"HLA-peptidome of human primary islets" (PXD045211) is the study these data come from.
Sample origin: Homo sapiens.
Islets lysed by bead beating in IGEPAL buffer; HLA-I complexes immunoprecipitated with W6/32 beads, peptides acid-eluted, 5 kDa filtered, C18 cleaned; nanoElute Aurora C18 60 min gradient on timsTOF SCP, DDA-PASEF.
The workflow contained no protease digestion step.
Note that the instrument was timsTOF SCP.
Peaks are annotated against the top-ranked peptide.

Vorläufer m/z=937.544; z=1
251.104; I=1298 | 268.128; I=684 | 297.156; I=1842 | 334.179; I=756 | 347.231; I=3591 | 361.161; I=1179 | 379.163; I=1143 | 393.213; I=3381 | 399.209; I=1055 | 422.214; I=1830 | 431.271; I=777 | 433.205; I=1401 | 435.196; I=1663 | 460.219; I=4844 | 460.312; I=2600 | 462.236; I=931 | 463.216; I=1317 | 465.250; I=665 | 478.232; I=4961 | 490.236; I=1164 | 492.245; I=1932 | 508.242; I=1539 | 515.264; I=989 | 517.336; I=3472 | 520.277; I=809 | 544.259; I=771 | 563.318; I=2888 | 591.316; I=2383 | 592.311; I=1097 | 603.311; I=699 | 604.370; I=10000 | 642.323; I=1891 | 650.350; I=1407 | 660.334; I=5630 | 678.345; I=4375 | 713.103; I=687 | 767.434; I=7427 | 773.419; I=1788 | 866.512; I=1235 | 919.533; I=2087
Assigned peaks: 347.231 (y3 +SLK), 460.312 (y4 +I), 517.336 (y5 +G), 604.370 (y6 +S), 767.434 (y7 +Y), 866.512 (y8 +V), 334.179 (b3 +AVY), 478.232 (b5 +SG), 591.316 (b6 +I), 678.345 (b7 +S), 460.219 (b5-H2O), 660.334 (b7-H2O), 773.419 (b8-H2O), 563.318 (a6), 650.350 (a7), 919.533 (parent-H2O), 251.104 (internal YS), 592.311 (b6 isotope)
Shortlist:
1) AVYSGISLK [confident]
Elemental formula: C43H72N10O13 | Calculated mass: 936.5280 Da | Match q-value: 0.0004 | Source protein: Unhealthy ribosome biogenesis protein 2 homolog (URB2, Q14146) | Location: 3-11 | Taxon: Homo sapiens | Neutral mass: 936.537 Da | Residues whose order the peaks leave open: L8-K9